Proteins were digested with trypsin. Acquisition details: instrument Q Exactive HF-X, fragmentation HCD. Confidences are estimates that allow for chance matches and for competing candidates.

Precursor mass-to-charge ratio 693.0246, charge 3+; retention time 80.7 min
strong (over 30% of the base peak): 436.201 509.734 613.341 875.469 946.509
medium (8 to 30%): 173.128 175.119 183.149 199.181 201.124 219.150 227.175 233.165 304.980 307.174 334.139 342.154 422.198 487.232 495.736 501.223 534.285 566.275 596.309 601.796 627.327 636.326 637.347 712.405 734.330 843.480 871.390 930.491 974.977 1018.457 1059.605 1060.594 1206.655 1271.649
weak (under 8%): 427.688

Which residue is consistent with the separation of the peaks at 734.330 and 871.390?
Gap: 137.060 | Match: histidine (H) | Residue mass: 137.059

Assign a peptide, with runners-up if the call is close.
#1 KDEDVFHFIAYVPINNR (99%)

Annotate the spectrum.
175.119,y1
613.341,y5
307.174,y5 2+
712.405,y6
875.469,y7
946.509,y8
1059.605,y9
1206.655,y10
974.977,y16 2+
734.330,b6
871.390,b7
436.201,b7 2+
1018.457,b8
509.734,b8 2+
566.275,b9 2+
601.796,b10 2+
596.309,y5-NH3
427.688,b7-NH3 2+
501.223,b8-NH3 2+

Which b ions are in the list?
b6, b7, b8, b9 and b10.

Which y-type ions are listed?
y1, y5, y6, y7, y8, y9, y10 and y16.

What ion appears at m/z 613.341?
Ion y5 is the peak at m/z 613.341: the last 5 residues (PINNR), charge 1+.

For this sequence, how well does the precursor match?
Against the calculated m/z of 693.0216, the error is +4.4 ppm.